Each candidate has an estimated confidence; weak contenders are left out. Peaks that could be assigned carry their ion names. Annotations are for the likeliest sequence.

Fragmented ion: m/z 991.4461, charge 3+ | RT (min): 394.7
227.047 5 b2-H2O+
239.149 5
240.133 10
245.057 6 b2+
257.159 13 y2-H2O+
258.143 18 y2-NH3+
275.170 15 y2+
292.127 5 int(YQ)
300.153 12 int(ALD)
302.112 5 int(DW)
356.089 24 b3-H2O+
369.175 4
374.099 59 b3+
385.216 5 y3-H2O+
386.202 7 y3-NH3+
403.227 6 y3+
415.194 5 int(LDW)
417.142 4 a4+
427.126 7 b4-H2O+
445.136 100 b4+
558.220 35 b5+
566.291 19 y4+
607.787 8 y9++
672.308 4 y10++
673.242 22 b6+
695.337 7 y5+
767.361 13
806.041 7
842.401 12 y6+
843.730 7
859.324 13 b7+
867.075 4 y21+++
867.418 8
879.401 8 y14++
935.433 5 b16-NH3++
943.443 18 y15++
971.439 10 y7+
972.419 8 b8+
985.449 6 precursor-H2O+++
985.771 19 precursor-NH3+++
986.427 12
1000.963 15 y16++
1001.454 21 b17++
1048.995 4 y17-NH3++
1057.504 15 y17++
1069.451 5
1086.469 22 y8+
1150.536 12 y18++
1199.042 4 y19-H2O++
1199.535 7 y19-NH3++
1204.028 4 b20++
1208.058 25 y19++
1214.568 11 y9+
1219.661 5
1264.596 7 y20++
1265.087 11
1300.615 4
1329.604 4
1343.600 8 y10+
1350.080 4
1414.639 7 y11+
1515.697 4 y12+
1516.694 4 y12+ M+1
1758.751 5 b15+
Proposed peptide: C(pyrocam)TEALDWLDKNQTAEKDEFEYQQK (75%); alternatively something else (25%)
Neutral mass: 2971.316 Da

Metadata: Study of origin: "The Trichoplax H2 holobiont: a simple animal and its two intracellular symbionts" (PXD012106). The analysed material came from Trichoplax sp. H2. Metaproteomics of whole Trichoplax H2 animals hosting two intracellular bacterial symbionts. Pooled samples of 10 or 30 individuals were analysed to characterise symbiont physiology. No experimental contrast between conditions is designed. Proteins were proteolysed with trypsin. Peptides were fragmented with HCD and the spectra were recorded on Q Exactive.